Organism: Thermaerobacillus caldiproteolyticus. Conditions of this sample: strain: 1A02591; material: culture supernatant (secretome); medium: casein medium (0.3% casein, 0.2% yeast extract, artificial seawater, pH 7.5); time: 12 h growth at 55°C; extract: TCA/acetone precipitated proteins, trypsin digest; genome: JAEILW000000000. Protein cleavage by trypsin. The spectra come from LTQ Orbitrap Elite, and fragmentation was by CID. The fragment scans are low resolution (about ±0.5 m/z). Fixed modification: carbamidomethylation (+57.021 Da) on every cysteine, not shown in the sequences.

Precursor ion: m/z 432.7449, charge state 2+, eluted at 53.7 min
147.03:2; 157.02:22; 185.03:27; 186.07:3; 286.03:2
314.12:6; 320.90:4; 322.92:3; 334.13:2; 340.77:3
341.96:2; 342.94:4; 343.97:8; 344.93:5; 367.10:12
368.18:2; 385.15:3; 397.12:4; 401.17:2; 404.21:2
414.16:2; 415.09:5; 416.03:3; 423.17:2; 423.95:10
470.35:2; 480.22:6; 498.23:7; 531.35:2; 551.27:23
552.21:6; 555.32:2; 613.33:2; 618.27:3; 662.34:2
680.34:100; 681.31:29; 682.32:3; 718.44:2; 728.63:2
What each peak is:
147.03: y1
367.10: y3
551.27: y5
680.34: y6
340.77: y6²⁺
397.12: y7²⁺
185.03: b2
314.12: b3
385.15: b4
498.23: b5
555.32: b6
718.44: b7
662.34: y6-H2O
157.02: a2
286.03: a3
423.95: p-H2O²⁺
368.18: y3 iso1
552.21: y5 iso1
681.31: y6 iso1
Suggested sequence: ALEALGYK
Confidence: secure
Other contenders: n/a
Mods: none; Chemical formula: C40H65N9O12; Monoisotopic mass: 863.4753 Da; From protein: Phosphoglucomutase (HNR31_001492, A0A7W0BZR6); Position in protein: 248-255; Precursor neutral mass: 863.475 Da; Order taken from the database: none